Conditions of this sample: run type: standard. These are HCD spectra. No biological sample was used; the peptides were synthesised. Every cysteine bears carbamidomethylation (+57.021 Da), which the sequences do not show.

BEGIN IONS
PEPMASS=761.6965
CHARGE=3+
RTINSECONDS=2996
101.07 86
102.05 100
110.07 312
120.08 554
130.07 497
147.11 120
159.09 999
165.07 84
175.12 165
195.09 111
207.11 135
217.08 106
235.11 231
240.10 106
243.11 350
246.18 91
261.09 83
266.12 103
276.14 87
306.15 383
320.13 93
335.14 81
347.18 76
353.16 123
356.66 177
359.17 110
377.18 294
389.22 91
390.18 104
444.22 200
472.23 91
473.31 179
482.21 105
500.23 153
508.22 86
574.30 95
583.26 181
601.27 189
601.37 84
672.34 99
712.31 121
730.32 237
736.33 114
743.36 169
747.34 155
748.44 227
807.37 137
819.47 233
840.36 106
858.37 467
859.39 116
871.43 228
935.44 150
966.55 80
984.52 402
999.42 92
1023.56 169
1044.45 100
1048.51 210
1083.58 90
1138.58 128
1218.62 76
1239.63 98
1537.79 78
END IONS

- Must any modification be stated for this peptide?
  No modifications to list.

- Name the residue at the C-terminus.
  It is lysine (K).

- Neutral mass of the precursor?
  Applying (m/z − 1.00728) × 3 yields 2282.068 Da.

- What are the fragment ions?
  m/z 147.11: y1
m/z 246.18: y2
m/z 473.31: y4
m/z 601.37: y5
m/z 748.44: y6
m/z 819.47: y7
m/z 966.55: y8
m/z 1023.56: y9
m/z 1138.58: y10
m/z 1239.63: y11
m/z 195.09: b2
m/z 266.12: b3
m/z 353.16: b4
m/z 500.23: b5
m/z 601.27: b6
m/z 730.32: b7
m/z 858.37: b8
m/z 1044.45: b9
m/z 335.14: b4-H2O
m/z 482.21: b5-H2O
m/z 583.26: b6-H2O
m/z 712.31: b7-H2O
m/z 356.66: b7-H2O++
m/z 840.36: b8-H2O
m/z 472.23: a5
m/z 207.11: internal SF-CO
m/z 217.08: internal TD
m/z 235.11: internal SF
m/z 276.14: internal FQ
m/z 306.15: internal ASF
m/z 320.13: internal DGF
m/z 390.18: internal FQN
m/z 101.07: imm(Q)
m/z 102.05: imm(E)
m/z 110.07: imm(H)
m/z 120.08: imm(F)
m/z 159.09: imm(W)

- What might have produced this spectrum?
  HGASFTEQWTDGFAFQNLVK
Probability: 0.99
Lower-ranked matches: n/a

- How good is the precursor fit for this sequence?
  The computed m/z is 761.6992; the error is therefore -3.5 ppm.

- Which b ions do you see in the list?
  b2, b3, b4, b5, b6, b7, b8 and b9.

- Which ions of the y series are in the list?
  y1, y2, y4, y5, y6, y7, y8, y9, y10 and y11.